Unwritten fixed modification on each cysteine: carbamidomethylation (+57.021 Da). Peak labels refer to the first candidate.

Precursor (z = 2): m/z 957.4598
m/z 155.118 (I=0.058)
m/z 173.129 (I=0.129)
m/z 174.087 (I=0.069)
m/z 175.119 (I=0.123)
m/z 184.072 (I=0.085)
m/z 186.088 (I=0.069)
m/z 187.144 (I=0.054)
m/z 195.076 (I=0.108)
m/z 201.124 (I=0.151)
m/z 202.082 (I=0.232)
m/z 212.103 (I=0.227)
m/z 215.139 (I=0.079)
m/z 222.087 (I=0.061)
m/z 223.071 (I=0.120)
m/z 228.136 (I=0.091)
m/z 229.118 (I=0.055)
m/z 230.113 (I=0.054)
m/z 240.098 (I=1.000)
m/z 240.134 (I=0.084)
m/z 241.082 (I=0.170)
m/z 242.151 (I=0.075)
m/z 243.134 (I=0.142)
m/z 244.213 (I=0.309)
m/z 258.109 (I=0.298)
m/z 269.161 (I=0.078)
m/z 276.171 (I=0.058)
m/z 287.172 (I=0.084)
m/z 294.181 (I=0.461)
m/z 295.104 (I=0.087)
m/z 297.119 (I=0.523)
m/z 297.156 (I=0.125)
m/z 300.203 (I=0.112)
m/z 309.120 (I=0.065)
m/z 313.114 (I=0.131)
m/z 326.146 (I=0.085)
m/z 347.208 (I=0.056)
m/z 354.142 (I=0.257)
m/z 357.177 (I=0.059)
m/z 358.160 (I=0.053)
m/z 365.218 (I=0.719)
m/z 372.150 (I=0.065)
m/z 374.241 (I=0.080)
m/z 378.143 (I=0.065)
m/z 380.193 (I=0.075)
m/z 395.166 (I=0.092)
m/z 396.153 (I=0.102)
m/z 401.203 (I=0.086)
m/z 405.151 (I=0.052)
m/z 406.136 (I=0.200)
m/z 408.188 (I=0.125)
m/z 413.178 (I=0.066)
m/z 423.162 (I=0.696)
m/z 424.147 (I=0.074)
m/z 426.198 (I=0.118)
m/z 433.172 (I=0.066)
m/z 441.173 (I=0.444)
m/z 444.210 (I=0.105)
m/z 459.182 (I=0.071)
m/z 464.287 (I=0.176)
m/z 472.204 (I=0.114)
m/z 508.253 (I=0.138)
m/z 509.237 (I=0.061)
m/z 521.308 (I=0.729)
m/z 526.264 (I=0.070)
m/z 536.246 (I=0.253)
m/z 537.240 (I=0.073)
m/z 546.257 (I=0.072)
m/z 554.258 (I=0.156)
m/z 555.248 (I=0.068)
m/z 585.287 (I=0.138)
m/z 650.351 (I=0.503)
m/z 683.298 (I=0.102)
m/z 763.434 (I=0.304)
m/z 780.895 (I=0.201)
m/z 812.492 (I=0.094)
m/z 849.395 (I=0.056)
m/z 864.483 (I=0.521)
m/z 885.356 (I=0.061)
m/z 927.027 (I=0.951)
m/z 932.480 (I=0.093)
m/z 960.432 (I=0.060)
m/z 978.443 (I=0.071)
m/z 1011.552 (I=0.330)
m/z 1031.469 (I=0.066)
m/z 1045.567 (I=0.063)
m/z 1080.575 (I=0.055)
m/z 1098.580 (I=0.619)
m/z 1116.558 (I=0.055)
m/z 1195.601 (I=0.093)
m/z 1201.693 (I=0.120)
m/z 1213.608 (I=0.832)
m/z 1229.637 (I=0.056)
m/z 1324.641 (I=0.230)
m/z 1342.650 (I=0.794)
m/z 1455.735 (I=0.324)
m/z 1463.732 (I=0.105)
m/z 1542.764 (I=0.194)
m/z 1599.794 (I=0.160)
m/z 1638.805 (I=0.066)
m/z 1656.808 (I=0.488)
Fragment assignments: {"294.181": "y2 +FK", "365.218": "y3 +A", "464.287": "y4 +V", "521.308": "y5 +G", "650.351": "y6 +E", "763.434": "y7 +L", "864.483": "y8 +T", "1011.552": "y9 +F", "1098.580": "y10 +S", "1213.608": "y11 +D", "1342.650": "y12 +E", "1455.735": "y13 +L", "1542.764": "y14 +S", "1599.794": "y15 +G", "1656.808": "y16 +G", "258.109": "b2 +EQ", "372.150": "b4 +GG", "459.182": "b5 +S", "276.171": "y2-H2O", "347.208": "y3-H2O", "1080.575": "y10-H2O", "1195.601": "y11-H2O", "1324.641": "y12-H2O", "1638.805": "y16-H2O", "240.098": "b2-H2O", "241.082": "b2-NH3", "297.119": "b3-H2O", "354.142": "b4-H2O", "441.173": "b5-H2O", "554.258": "b6-H2O", "683.298": "b7-H2O", "885.356": "b9-H2O", "230.113": "a2", "173.129": "int(SL-CO)", "184.072": "int(GGS-H2O)", "186.088": "int(QG)", "187.144": "int(TL-CO)", "201.124": "int(SL)", "202.082": "int(GGS)", "215.139": "int(TL)", "228.136": "int(GVA)", "243.134": "int(LE)", "357.177": "int(EGVA)", "358.160": "int(LED)", "401.203": "int(TLEG)"}
First choice: EQGGSLEDSFTLEGVAFK
Estimated probability: 99%
Modifications: none | Elemental formula: C84H128N20O31 | Monoisotopic mass: 1912.9054 Da | Observed mass: 1912.905 Da

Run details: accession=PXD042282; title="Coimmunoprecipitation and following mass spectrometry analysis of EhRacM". The sample derives from Entamoeba histolytica HM-1:IMSS. The sample: strain: HM-1:IMSS; material: trophozoites; genotype: HA-EhRacM overexpression; treatment: DSP crosslinking; medium: BIS medium; extract: anti-HA co-immunoprecipitation eluate. Digestion protease: trypsin. Tandem mass spectra were obtained on Orbitrap Fusion Lumos.